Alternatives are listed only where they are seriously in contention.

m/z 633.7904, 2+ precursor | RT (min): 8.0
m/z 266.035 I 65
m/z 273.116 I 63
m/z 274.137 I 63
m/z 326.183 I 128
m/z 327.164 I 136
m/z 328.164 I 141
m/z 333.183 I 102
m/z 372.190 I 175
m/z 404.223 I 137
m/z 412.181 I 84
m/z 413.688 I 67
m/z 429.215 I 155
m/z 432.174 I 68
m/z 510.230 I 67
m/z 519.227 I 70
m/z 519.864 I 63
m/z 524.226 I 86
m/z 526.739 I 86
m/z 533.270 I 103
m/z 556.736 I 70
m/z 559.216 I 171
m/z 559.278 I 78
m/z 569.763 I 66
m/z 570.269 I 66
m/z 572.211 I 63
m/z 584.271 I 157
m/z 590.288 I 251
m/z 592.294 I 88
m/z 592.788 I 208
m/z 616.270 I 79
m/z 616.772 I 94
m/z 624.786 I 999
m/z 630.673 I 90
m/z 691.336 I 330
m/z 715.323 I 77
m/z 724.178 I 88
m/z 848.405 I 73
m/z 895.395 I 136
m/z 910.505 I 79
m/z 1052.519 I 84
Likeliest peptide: QSGVGM(+15.99)TGEAGRT (0.99)
Formula: C48H83N17O21S | Precursor error: -0.6 ppm | Bond coverage: 9 of 12 | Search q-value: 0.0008 | Protein match: Dehydrin DHN3 (DHN, A0A1S2Z0P8) | Termini: one end was not made by the enzyme
Fragment annotation: 333.183 = y3 | 404.223 = y4 | 533.270 = y5 | 590.288 = y6 | 691.336 = y7 | 895.395 = y9 | 569.763 = y12(2+) | 273.116 = b3 | 372.190 = b4 | 429.215 = b5 | 412.181 = b5-17 | 559.216 = b6-17 | 624.786 = parent-18(2+) | 570.269 = y12(2+) 13C

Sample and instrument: Instrument of acquisition: timsTOF Pro.